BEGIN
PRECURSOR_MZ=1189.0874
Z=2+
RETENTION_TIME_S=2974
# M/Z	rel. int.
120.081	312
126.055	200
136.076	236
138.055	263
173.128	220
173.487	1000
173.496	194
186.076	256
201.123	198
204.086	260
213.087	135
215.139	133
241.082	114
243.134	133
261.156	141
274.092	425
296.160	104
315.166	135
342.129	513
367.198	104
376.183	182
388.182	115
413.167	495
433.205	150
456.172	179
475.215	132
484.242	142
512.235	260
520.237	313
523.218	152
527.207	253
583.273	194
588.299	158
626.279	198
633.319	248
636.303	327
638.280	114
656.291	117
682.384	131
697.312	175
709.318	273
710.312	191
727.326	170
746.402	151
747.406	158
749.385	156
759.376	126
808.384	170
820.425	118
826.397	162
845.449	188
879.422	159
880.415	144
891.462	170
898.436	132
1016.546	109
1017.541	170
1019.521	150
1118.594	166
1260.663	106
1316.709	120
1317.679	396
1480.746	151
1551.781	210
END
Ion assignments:
y3 +GD(cam)K	376.18
y4 +M(ox)	523.22
y5 +L	636.30
y6 +I	749.39
y7 +A	820.43
y8 +A	891.46
y9 +Q	1019.52
y10 +V	1118.59
y12 +AA	1260.66
y13 +G	1317.68
y14 +Y	1480.75
y15 +A	1551.78
b2 +SI	201.12
b3 +N	315.17
b6 +PDE	656.29
b7 +A	727.33
b8 +V	826.40
b6-18	638.28
b7-18	709.32
b8-18	808.38
b9-18	879.42
a2	173.13
internal-PDE	342.13
internal-PDEA	413.17
internal-NPDE	456.17
internal-PDEAV	512.24
internal-PDEAVA	583.27
imm(Y)	136.08
Putative IDs:
1. SINPDEAVAYGAAVQAAILM(ox)GD(cam)K | tentative, 60%
2. SINPDEAVAYGAAVQAAILM(ox)GDK(cam) | doubtful, 15%
3. other | doubtful, 25%

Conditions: Derived from Homo sapiens. The sample: strain: SH-SY5Y; material: conditioned culture medium (secretome); genotype: wild type; medium: serum-free RPMI. Protein cleavage by trypsin. Peptides were fragmented with HCD and the spectra were recorded on Orbitrap Fusion.